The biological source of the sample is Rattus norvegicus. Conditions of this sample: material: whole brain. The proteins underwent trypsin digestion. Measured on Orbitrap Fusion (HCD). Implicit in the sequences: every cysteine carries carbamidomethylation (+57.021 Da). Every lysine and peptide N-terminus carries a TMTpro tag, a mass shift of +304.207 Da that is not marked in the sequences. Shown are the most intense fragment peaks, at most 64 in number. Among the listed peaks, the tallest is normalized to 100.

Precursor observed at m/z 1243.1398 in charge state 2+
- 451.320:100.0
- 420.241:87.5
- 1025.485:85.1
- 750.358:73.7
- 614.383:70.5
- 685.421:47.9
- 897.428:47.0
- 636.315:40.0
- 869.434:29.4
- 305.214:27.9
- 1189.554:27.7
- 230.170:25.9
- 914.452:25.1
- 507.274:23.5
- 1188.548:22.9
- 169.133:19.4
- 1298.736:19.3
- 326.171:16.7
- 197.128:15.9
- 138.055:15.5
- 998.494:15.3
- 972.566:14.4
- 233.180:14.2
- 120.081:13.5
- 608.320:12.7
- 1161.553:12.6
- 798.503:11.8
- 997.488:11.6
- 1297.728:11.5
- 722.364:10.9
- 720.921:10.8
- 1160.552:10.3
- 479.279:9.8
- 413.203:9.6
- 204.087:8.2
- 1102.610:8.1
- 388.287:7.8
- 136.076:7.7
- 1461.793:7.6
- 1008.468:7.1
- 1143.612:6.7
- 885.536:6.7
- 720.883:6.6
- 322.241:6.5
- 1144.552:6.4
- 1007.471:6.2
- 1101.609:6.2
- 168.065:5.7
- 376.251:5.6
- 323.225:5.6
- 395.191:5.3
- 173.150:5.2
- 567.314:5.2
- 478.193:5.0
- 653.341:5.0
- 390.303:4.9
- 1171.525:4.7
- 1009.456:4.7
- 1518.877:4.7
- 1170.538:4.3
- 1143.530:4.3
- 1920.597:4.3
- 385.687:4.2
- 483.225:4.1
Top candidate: DSENFQYPVESSLAYK [very high, 99%]
Mass error: -0.8 ppm | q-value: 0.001 | Protein: NAD(P)H dehydrogenase [quinone] 1 (Nqo1, P05982) | Protein positions: 62-77 | Organism: Rattus norvegicus | Order not shown by the fragments: P8-V9
Fragment annotation: imm F = 120.081, imm Y = 136.076, int(PV-CO) = 169.133, int(PV) = 197.128, cleaved tag = 305.214, int(PVE) = 326.171, int(PVES) = 413.203, b1 = 420.241, y1 = 451.320, int(SENF) = 478.193, a2 = 479.279, b2 = 507.274, a3 = 608.320, y2 = 614.383, b3 = 636.315, y3 = 685.421, a4 = 722.364, b4 = 750.358, y4 = 798.503, a5 = 869.434, y5 = 885.536, b5 = 897.428, y6 = 972.566, a6 = 997.488, b6-H2O = 1007.471, b6-H2O 13C = 1008.468, b6 = 1025.485, y7 = 1101.609, y7 13C = 1102.610, a7 = 1160.552, a7 13C = 1161.553, b7-H2O = 1170.538, b7-NH3 = 1171.525, b7 = 1188.548, b7 13C = 1189.554, y9 = 1297.728